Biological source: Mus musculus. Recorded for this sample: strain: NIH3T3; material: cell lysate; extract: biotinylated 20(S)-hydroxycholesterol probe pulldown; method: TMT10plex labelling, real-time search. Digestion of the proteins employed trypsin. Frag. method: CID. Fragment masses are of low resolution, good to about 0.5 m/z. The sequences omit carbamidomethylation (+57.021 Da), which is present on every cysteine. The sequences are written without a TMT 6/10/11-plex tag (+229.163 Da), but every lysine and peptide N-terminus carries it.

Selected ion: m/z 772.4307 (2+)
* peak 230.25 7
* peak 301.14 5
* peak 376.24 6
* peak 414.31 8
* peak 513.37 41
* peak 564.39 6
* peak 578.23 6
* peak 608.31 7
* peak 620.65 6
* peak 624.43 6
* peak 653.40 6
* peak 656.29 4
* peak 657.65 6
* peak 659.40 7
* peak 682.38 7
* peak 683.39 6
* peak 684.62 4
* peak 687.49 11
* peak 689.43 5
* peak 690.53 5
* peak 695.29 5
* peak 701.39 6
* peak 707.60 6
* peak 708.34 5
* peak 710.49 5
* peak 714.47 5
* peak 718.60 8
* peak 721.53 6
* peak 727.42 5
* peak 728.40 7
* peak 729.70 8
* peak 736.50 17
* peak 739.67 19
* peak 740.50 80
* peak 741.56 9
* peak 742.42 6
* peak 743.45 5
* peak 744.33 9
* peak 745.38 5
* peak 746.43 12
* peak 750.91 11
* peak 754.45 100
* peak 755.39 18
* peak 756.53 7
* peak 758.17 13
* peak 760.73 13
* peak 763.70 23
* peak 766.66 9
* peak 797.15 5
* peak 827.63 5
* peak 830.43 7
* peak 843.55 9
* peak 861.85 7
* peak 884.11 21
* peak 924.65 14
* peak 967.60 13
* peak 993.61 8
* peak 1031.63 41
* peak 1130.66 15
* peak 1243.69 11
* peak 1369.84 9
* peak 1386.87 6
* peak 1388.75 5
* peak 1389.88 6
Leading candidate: AIHYLHYIER, 0.90
Modifications: only the fixed ones
Precursor error: -2.7 ppm
Matched intensity: 12%
Bonds covered: 6 of 9
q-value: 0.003
Protein match: Small ribosomal subunit protein uS5m (Mrps5, Q99N87)
Residues: 277-286
Species: Mus musculus
Observed mass: 1542.847 Da
Matched peaks: p-H2O++ = 763.70 | y8+ = 1130.66 | y9+ = 1243.69 | b9+ = 1369.84 | y7+ = 993.61 | b2+ = 414.31 | y6+ = 830.43 | b4+ = 714.47 | b5+ = 827.63 | b1+ = 301.14